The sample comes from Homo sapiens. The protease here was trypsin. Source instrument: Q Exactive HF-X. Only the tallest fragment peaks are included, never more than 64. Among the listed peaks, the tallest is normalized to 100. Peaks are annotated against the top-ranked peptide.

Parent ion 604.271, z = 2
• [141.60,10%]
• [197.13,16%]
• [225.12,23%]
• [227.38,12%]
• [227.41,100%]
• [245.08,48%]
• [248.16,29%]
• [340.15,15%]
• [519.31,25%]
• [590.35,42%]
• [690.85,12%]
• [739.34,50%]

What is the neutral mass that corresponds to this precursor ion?
From (m/z − 1.00728) × 2 we get 1206.527 Da.

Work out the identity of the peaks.
y2	248.16
y5	519.31
y6	590.35
y7	739.34
b2	225.12
b3	340.15
a2	197.13
DE internal	245.08

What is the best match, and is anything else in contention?
[Gln->pyro-Glu]-QLDEC[Methylthio]ASAITK
How sure: firm

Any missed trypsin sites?
Count: 0.

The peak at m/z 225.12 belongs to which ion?
Identity of m/z 225.12: b2 - the first 2 residues (QL), charge 1+.

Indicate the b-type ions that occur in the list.
b2 and b3.